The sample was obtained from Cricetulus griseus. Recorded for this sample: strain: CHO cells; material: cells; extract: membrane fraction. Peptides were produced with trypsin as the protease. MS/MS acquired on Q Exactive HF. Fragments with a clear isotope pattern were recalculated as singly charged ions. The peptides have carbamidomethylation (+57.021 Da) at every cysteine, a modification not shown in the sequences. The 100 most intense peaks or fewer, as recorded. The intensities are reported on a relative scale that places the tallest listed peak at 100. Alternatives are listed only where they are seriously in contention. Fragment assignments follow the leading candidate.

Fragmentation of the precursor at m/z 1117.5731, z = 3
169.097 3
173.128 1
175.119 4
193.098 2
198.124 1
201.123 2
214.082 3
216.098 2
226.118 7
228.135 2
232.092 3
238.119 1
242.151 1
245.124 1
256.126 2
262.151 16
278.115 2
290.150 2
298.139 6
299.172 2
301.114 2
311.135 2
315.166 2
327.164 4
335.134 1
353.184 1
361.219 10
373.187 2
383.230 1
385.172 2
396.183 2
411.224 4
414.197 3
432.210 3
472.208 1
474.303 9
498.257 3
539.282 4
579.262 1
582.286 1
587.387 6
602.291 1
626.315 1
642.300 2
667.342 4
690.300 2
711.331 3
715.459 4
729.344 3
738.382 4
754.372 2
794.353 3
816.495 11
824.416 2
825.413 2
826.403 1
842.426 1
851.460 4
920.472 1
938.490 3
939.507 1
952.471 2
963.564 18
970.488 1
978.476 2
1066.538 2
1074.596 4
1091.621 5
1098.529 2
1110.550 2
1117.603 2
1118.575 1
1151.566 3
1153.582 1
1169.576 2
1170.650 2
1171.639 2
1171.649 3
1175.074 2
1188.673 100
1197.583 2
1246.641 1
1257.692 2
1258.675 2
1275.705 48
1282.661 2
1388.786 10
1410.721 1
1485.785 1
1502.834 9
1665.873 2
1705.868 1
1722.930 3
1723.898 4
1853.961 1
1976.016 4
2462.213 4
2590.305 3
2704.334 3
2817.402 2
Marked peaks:
169.097 → int. PA
173.128 → int. SI-CO
175.119 → y1
198.124 → int. PQ-CO
201.123 → int. SI
214.082 → b3-H2O
216.098 → int. SQ
226.118 → int. PQ
228.135 → int. NL
232.092 → b3
242.151 → int. LQ
245.124 → y2-NH3
262.151 → y2
278.115 → int. YN
298.139 → int. PAE
315.166 → int. NLS
327.164 → b4-H2O
335.134 → int. GYN
361.219 → y3
373.187 → int. PQF
385.172 → int. SPAE
411.224 → int. PAEL
414.197 → b5-H2O
432.210 → b5
474.303 → y4
539.282 → int. PAELQ
582.286 → b7-H2O
587.387 → y5
602.291 → int. PQFTQ
667.342 → int. PAELQQ
711.331 → b8-H2O
729.344 → b8
816.495 → y7
824.416 → b9-H2O
842.426 → b9
952.471 → b10-H2O
963.564 → y8
970.488 → b10
1074.596 → y9-NH3
1091.621 → y9
1151.566 → b12-H2O
1169.576 → b12
1171.649 → y10-NH3
1188.673 → y10
1246.641 → y22-NH3++
1257.692 → y11-H2O
1258.675 → y11-NH3
1275.705 → y11
1282.661 → b13
1388.786 → y12
1502.834 → y13
1722.930 → y15
1853.961 → y16
Proposed peptide: SGSISPAELQQALSQMGYNLSPQFTQLLVSR (prob. 99%)
Precursor mass error: -0.1 ppm; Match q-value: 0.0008; Source protein: Peflin (Pef1, A0A9J7FEH8); Taxon: Cricetulus griseus; Precursor neutral mass: 3349.697 Da